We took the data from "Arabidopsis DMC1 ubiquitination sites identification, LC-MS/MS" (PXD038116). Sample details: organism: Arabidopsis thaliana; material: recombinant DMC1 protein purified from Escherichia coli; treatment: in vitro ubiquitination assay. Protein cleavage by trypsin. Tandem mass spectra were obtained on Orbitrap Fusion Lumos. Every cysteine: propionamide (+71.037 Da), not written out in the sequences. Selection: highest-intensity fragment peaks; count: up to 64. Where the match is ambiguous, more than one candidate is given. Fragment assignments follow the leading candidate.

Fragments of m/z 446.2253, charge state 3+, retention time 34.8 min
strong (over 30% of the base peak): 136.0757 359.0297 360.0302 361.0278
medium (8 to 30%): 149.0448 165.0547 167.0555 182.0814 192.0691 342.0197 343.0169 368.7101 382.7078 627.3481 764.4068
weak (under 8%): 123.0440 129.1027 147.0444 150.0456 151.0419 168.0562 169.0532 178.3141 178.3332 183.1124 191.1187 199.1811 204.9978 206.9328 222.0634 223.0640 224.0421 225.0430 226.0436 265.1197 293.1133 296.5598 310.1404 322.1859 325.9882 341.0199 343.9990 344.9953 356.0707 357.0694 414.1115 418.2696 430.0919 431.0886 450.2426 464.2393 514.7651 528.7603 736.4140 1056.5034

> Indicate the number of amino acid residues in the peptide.
The peptide is 10 residues long.

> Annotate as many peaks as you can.
182.0814	y1 +Y
627.3481	b5
764.4068	b6 +H
382.7078	b6^2+
464.2393	b7^2+ +Y
528.7603	b8^2+ +E
199.1811	a2
736.4140	a6
136.0757	immonium Y

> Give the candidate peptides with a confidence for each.
LLREDHYEVY
Confidence in the match: 99%
Other candidates: none